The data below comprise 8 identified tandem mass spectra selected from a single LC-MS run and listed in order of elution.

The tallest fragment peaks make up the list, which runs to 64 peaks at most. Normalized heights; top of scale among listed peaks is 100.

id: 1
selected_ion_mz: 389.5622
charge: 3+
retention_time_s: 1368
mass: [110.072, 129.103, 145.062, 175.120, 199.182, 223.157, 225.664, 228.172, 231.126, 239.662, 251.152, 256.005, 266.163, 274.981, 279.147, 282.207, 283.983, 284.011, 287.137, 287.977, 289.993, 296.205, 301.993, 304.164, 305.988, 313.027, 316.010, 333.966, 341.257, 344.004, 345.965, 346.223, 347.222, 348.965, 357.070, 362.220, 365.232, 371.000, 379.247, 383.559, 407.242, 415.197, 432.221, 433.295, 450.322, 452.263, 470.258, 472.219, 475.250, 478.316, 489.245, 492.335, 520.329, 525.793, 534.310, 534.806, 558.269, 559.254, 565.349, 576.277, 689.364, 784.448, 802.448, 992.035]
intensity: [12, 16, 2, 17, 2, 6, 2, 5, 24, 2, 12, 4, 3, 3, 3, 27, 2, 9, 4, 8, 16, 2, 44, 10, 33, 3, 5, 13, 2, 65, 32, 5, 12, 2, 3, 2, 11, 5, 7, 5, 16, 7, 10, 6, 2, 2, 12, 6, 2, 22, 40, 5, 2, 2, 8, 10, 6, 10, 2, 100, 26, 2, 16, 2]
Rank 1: VKHLLSGQER (very strong, 99%)
Modifications: none | Share of listed intensity explained: 51% | Bond coverage: 9 of 9 | Source protein: Tyrosine-protein phosphatase non-receptor type 14 (PTPN14, Q15678) | Position in protein: 1058-1067
Peak annotations: {"175.12": "y1", "304.16": "y2", "432.22": "y3", "489.25": "y4", "576.28": "y5", "689.36": "y6", "802.45": "y7", "470.26": "y8++", "534.31": "y9++", "228.17": "b2", "365.23": "b3", "478.32": "b4", "239.66": "b4++", "296.21": "b5++", "287.14": "y2-NH3", "415.20": "y3-NH3", "472.22": "y4-NH3", "558.27": "y5-H2O", "559.25": "y5-NH3", "525.79": "y9-NH3++", "347.22": "b3-H2O", "450.32": "a4", "383.56": "precursor-H2O+++", "145.06": "int SG", "223.16": "int HL-CO", "251.15": "int HL", "266.16": "int KH", "379.25": "int KHL", "492.34": "int KHLL", "110.07": "immonium H"}

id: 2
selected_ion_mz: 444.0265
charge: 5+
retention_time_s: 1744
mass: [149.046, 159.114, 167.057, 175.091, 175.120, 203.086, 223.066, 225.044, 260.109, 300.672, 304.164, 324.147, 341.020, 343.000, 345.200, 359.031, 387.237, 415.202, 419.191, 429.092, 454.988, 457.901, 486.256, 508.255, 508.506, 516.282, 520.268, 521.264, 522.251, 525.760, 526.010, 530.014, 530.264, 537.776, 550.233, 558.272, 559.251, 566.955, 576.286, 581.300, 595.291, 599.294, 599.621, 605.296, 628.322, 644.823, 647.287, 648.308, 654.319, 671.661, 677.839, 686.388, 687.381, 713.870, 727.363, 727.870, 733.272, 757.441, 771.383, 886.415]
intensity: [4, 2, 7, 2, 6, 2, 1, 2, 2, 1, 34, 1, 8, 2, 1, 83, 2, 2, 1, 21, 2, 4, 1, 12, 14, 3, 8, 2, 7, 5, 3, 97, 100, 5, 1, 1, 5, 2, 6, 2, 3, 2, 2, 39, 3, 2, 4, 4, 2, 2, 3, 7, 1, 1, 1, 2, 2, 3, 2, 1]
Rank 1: VSGREENRVDATRVPMDER (strong, 90%)
Modifications: none | Share of listed intensity explained: 14% | Bond coverage: 9 of 18 | Source protein: Tyrosine-protein phosphatase non-receptor type 14 (PTPN14, Q15678) | Position in protein: 878-896
Peak annotations: {"175.12": "y1", "304.16": "y2", "419.19": "y3", "550.23": "y4", "647.29": "y5", "324.15": "y5++", "537.78": "y9++", "595.29": "y10++", "644.82": "y11++", "520.27": "y13+++", "713.87": "y12-H2O++", "771.38": "y13-NH3++", "727.36": "b13-NH3++", "159.11": "a2", "727.87": "b13-NH3++ M+1"}

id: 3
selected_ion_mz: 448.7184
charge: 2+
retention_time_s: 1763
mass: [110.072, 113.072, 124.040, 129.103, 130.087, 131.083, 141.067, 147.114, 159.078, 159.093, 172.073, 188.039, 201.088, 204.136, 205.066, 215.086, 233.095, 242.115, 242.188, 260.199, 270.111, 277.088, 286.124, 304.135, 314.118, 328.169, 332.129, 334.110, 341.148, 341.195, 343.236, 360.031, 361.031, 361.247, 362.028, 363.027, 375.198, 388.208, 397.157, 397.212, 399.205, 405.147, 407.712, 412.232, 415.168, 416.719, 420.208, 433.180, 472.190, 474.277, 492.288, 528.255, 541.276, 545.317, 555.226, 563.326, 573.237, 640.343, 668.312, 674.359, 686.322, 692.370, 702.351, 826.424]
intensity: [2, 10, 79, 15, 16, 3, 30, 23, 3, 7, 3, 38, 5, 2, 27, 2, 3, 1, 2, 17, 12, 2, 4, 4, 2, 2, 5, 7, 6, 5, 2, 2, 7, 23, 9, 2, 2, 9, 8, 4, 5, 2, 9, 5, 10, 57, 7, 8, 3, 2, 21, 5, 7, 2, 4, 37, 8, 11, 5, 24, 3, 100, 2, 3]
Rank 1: GM[Oxidation]EAMTLK (very strong, 99%)
Modifications: oxidation on M2 | Share of listed intensity explained: 66% | Bond coverage: 7 of 7 | Source protein: Tyrosine-protein phosphatase non-receptor type 14 (PTPN14, Q15678) | Position in protein: 652-659
Peak annotations: {"147.11": "y1", "260.20": "y2", "361.25": "y3", "492.29": "y4", "563.33": "y5", "692.37": "y6", "420.21": "y7++", "205.07": "b2", "334.11": "b3", "405.15": "b4", "129.10": "y1-H2O", "130.09": "y1-NH3", "242.19": "y2-H2O", "343.24": "y3-H2O", "474.28": "y4-H2O", "545.32": "y5-H2O", "674.36": "y6-H2O", "388.21": "y7-CH4SO++", "141.07": "b2-CH4SO", "270.11": "b3-CH4SO", "341.15": "b4-CH4SO", "472.19": "b5-CH4SO", "573.24": "b6-CH4SO", "686.32": "b7-CH4SO", "416.72": "precursor-CH4SO++", "201.09": "int EA", "215.09": "int MT-H2O", "233.10": "int MT", "277.09": "int M[Oxidation]E", "286.12": "int AMT-H2O", "304.14": "int AMT", "314.12": "int EAM-H2O", "332.13": "int EAM", "433.18": "int EAMT"}

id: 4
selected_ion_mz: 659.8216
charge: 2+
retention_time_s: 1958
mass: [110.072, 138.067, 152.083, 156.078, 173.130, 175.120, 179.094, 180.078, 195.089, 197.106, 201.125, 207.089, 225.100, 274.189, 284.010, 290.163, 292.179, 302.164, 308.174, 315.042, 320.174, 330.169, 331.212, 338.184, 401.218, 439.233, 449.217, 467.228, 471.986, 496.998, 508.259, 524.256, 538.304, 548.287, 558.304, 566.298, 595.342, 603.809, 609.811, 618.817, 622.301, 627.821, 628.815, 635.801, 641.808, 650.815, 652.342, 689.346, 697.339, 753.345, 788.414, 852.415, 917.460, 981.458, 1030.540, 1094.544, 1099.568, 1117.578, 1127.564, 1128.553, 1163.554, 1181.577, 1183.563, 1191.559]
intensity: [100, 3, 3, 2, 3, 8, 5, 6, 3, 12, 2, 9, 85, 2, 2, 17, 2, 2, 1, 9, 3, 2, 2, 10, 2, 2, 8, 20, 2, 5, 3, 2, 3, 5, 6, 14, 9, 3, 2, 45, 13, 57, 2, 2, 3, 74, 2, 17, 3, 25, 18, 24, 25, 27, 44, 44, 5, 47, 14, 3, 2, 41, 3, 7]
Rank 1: HSLEVMNSM[Oxidation]VR (very strong, 99%)
Modifications: oxidation on M9 | Share of listed intensity explained: 82% | Bond coverage: 9 of 10 | Source protein: Tyrosine-protein phosphatase non-receptor type 14 (PTPN14, Q15678) | Position in protein: 641-651
Peak annotations: {"175.12": "y1", "274.19": "y2", "508.26": "y4", "622.30": "y5", "753.35": "y6", "852.42": "y7", "981.46": "y8", "1094.54": "y9", "1181.58": "y10", "225.10": "b2", "338.18": "b3", "467.23": "b4", "566.30": "b5", "697.34": "b6", "558.30": "y5-CH4SO", "689.35": "y6-CH4SO", "788.41": "y7-CH4SO", "917.46": "y8-CH4SO", "1030.54": "y9-CH4SO", "1117.58": "y10-CH4SO", "1163.55": "y10-H2O", "207.09": "b2-H2O", "320.17": "b3-H2O", "449.22": "b4-H2O", "548.29": "b5-H2O", "197.11": "a2", "439.23": "a4", "538.30": "a5", "627.82": "precursor-CH4SO++", "650.82": "precursor-H2O++", "173.13": "int SL-CO", "201.13": "int SL", "330.17": "int SLE", "110.07": "immonium H"}

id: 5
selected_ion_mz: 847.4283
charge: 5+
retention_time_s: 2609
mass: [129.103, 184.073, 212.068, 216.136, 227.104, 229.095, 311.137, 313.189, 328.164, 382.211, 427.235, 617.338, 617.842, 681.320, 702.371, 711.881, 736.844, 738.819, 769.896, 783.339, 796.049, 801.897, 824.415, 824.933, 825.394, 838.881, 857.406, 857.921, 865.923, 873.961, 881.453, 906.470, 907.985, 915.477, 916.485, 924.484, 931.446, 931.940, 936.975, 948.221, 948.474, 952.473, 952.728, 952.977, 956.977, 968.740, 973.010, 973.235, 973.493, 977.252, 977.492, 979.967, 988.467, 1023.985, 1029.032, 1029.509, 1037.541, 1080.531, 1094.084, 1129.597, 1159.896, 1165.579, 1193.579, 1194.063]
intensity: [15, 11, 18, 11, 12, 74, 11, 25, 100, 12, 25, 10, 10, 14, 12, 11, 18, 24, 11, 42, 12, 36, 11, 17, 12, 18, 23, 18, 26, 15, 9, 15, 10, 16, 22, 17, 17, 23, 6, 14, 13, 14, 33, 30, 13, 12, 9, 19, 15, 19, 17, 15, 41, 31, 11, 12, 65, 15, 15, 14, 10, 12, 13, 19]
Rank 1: NNVVPSKPGASAISHTVSTPELANMQLQGSHNYSTAHM[Oxidation]LK (strong, 90%)
Modifications: oxidation on M38 | Share of listed intensity explained: 61% | Bond coverage: 16 of 39 | Source protein: Tyrosine-protein phosphatase non-receptor type 14 (PTPN14, Q15678) | Position in protein: 521-560
Peak annotations: {"1080.53": "y9", "681.32": "y12++", "801.90": "y14++", "865.92": "y15++", "931.45": "y16++", "988.47": "y17++", "1023.99": "y18++", "1193.58": "y21++", "796.05": "y21+++", "1165.58": "y33+++", "229.10": "b2", "328.16": "b3", "427.24": "b4", "873.96": "b18++", "924.48": "b19++", "973.01": "b20++", "1037.54": "b21++", "1094.08": "b22++", "1129.60": "b23++", "915.48": "b27+++", "129.10": "y1-H2O", "948.47": "y8-H2O", "736.84": "y13-NH3++", "769.90": "y14-CH4SO++", "857.41": "y15-NH3++", "979.97": "y17-NH3++", "212.07": "b2-NH3", "311.14": "b3-NH3", "1029.03": "b21-NH3++", "216.14": "int SK", "227.10": "int PE", "313.19": "int NVV", "931.94": "y16++ M+1"}

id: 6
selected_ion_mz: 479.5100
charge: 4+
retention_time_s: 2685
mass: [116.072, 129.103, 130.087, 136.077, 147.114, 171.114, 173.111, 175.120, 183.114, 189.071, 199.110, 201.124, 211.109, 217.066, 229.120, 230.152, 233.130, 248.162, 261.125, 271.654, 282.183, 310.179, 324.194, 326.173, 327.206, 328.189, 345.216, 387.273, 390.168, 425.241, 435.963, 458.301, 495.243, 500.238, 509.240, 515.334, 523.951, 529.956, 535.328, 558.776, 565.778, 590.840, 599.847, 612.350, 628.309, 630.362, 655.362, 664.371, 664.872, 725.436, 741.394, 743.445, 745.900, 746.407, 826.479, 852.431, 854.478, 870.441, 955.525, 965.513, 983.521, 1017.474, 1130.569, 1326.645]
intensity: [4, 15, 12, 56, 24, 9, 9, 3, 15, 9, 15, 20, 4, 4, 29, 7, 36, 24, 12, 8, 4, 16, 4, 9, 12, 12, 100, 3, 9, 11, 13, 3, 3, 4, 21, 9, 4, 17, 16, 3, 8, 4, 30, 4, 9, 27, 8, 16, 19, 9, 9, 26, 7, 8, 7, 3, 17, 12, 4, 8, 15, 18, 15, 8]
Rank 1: EVVPYEENRVELIPTK (strong, 90%)
Modifications: none | Share of listed intensity explained: 65% | Bond coverage: 11 of 15 | Source protein: Tyrosine-protein phosphatase non-receptor type 14 (PTPN14, Q15678) | Position in protein: 941-956
Peak annotations: {"147.11": "y1", "248.16": "y2", "345.22": "y3", "173.11": "y3++", "458.30": "y4", "535.33": "y9++", "599.85": "y10++", "664.37": "y11++", "745.90": "y12++", "529.96": "y13+++", "229.12": "b2", "328.19": "b3", "425.24": "b4", "558.78": "b9++", "129.10": "y1-H2O", "130.09": "y1-NH3", "230.15": "y2-H2O", "116.07": "y2-NH3++", "327.21": "y3-H2O", "590.84": "y10-H2O++", "655.36": "y11-H2O++", "211.11": "b2-H2O", "310.18": "b3-H2O", "1326.65": "b11-H2O", "201.12": "a2", "171.11": "int PT-CO", "199.11": "int PT", "233.13": "int PY-CO", "261.13": "int PY", "390.17": "int PYE", "136.08": "immonium Y", "664.87": "y11++ M+1", "746.41": "y12++ M+1"}

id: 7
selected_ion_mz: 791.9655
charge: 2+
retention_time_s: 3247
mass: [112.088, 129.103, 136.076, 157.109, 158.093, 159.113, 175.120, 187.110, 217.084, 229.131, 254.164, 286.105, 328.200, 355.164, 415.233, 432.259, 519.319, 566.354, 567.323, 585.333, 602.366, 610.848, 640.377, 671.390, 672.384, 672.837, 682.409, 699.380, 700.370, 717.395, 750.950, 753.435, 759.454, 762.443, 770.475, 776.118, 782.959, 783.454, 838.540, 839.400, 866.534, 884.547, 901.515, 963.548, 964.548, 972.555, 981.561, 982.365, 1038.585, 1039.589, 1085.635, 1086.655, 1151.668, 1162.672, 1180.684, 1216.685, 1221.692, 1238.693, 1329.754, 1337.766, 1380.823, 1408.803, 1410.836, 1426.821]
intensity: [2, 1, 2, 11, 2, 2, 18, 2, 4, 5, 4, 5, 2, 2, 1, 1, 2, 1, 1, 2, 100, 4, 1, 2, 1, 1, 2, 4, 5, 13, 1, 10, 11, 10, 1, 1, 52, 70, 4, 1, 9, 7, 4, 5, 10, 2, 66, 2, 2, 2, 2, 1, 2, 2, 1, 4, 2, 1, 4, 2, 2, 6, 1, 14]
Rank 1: RPLMLAALN[Deamidated]GLSVAR (very strong, 99%)
Modifications: deamidation on N9 | Share of listed intensity explained: 85% | Bond coverage: 13 of 14 | Source protein: Tyrosine-protein phosphatase non-receptor type 14 (PTPN14, Q15678) | Position in protein: 863-877
Peak annotations: {"175.12": "y1", "432.26": "y4", "602.37": "y6", "717.40": "y7", "901.52": "y9", "972.56": "y10", "1085.64": "y11", "1216.69": "y12", "1329.75": "y13", "1426.82": "y14", "254.16": "b2", "682.41": "b6", "866.53": "b8", "981.56": "b9", "1038.59": "b10", "1151.67": "b11", "1238.69": "b12", "1337.77": "b13", "1408.80": "b14", "157.11": "y1-H2O", "158.09": "y1-NH3", "229.13": "y2-NH3", "328.20": "y3-NH3", "415.23": "y4-NH3", "585.33": "y6-NH3", "699.38": "y7-H2O", "700.37": "y7-NH3", "963.55": "b9-H2O", "964.55": "b9-NH3", "610.85": "b12-H2O++", "838.54": "a8", "782.96": "precursor-H2O++", "783.45": "precursor-NH3++", "159.11": "int SV-CO", "187.11": "int SV", "112.09": "immonium R-NH3", "1039.59": "b10 M+1"}

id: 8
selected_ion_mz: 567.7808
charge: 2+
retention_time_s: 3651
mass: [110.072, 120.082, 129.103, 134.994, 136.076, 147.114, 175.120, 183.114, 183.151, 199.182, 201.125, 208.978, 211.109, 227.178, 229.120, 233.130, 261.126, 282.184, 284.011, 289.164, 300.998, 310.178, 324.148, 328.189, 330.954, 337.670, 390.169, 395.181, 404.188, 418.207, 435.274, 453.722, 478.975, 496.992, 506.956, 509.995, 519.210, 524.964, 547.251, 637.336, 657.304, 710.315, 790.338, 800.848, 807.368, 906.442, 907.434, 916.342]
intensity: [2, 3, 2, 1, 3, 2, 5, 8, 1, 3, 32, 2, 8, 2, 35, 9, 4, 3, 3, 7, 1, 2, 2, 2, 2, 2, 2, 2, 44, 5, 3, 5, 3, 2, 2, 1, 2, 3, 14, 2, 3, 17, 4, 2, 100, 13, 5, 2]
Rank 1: EVVPYEENR (strong, 90%)
Modifications: none | Share of listed intensity explained: 82% | Bond coverage: 7 of 8
Peak annotations: {"175.12": "y1", "289.16": "y2", "418.21": "y3", "547.25": "y4", "710.32": "y5", "807.37": "y6", "404.19": "y6++", "906.44": "y7", "453.72": "y7++", "229.12": "b2", "328.19": "b3", "790.34": "y6-NH3", "395.18": "y6-H2O++", "211.11": "b2-H2O", "310.18": "b3-H2O", "201.13": "a2", "233.13": "int PY-CO", "261.13": "int PY", "390.17": "int PYE", "519.21": "int PYEE", "136.08": "immonium Y"}

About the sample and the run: Organism(s): Homo sapiens. The protease here was trypsin. MS2 fragmentation method: HCD.